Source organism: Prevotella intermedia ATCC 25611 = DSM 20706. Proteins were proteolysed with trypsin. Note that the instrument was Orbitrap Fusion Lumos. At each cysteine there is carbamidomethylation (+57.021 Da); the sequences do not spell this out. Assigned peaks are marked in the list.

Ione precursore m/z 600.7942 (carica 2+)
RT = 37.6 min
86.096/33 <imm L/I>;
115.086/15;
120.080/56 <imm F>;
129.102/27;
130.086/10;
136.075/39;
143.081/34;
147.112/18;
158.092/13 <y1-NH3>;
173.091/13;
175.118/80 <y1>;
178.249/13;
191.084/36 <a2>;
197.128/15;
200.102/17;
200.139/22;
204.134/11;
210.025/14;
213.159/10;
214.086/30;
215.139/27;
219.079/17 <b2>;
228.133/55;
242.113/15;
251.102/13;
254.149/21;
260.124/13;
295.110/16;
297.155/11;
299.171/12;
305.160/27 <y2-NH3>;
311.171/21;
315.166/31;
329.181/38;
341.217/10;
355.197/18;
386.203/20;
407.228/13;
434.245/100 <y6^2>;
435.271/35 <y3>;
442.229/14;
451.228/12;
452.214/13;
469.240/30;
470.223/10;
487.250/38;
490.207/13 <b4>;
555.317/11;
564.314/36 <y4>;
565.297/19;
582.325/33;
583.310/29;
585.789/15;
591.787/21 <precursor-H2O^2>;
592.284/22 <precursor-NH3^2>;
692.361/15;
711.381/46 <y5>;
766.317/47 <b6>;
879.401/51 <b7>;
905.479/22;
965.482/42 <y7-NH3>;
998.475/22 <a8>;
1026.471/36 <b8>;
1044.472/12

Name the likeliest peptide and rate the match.
SMDRFELFR, 0.99